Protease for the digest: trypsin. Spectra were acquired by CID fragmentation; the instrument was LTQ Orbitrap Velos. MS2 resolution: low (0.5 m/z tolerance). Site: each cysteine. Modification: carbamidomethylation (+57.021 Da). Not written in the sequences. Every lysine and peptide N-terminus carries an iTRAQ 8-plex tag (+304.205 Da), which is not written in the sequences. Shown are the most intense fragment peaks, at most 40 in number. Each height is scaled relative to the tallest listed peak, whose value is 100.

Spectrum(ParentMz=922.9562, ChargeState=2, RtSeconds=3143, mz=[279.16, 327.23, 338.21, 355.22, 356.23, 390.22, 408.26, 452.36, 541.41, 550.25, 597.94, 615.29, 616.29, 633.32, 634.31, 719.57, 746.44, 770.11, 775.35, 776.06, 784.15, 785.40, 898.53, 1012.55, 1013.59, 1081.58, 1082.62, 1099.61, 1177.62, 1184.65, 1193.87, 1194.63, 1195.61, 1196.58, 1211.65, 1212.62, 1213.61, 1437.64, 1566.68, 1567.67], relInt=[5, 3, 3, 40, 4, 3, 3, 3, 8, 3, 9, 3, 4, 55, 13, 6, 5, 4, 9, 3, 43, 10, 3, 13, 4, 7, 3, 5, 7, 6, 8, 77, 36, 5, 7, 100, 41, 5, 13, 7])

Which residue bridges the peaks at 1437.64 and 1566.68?
Subtraction gives 129.04, which matches the residue mass of glutamate (E) (129.04).

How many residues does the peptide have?
The peptide has 13 residues.

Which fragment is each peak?
279.16 y2 +PY
408.26 y3 +E
633.32 y5 +PQ
746.44 y6 +L
785.40 b4
898.53 b5 +L
1012.55 b6 +N
1099.61 b7 +S
550.25 b7²⁺
1212.62 b8 +L
1437.64 b10 +PQ
719.57 b10²⁺
1566.68 b11 +E
784.15 b11²⁺
390.22 y3-H2O
615.29 y5-H2O
616.29 y5-NH3
1081.58 b7-H2O
1194.63 b8-H2O
597.94 b8-H2O²⁺
1184.65 a8
775.35 b11-NH3²⁺ or b11-H2O²⁺
634.31 y5+i
1013.59 b6+i
1195.61 b8-H2O+i
1213.61 b8+i
1567.67 b11+i

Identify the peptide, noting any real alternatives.
NHNDLNSLPQEPY
P(correct): 0.99

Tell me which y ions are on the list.
y2, y3, y5 and y6.

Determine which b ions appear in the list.
b4, b5, b6, b7, b8, b10 and b11.

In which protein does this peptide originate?
Lysosomal alpha-glucosidase (Gaa, Q6P7A9, Rattus norvegicus), residues 673 to 685 (shared; other genes: 1).

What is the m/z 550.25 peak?
Identity of m/z 550.25: b7²⁺ - the first 7 residues (NHNDLNS), charge 2+.